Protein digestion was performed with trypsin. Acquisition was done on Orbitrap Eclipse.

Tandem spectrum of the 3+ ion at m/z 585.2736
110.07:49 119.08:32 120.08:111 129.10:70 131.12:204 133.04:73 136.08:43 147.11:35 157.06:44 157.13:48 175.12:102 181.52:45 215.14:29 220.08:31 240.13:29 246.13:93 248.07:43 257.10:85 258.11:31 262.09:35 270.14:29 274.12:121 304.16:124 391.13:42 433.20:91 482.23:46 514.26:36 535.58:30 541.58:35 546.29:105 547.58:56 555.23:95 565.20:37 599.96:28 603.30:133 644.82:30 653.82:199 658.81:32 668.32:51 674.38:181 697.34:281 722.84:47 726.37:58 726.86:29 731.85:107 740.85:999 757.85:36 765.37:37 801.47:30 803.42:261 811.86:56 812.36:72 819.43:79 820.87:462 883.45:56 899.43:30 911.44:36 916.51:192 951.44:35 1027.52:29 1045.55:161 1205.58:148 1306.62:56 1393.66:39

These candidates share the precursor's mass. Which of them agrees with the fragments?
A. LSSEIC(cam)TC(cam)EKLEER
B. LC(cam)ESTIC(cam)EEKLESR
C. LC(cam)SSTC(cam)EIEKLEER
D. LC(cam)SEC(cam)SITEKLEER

Option C: LC(cam)SSTC(cam)EIEKLEER. Per candidate, the matched b and y ions number 8 for A, 4 for B, 16 for C and 11 for D.

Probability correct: 99%
Assignments: {"133.04": "imm(C(cam))", "175.12": "y1+", "220.08": "internal C(cam)S-CO", "246.13": "a2+", "248.07": "internal C(cam)S", "262.09": "internal TC(cam)", "274.12": "b2+", "304.16": "y2+", "391.13": "internal TC(cam)E", "433.20": "y3+", "546.29": "y4+", "547.58": "y13+++", "603.30": "y9++", "644.82": "y10-H2O++", "653.82": "y10++", "674.38": "y5+", "697.34": "y11++", "731.85": "y12-H2O++", "740.85": "y12++", "803.42": "y6+", "811.86": "y13-H2O++", "812.36": "y13-NH3++", "820.87": "y13++", "916.51": "y7+", "1045.55": "y8+", "1205.58": "y9+", "1393.66": "y11+"}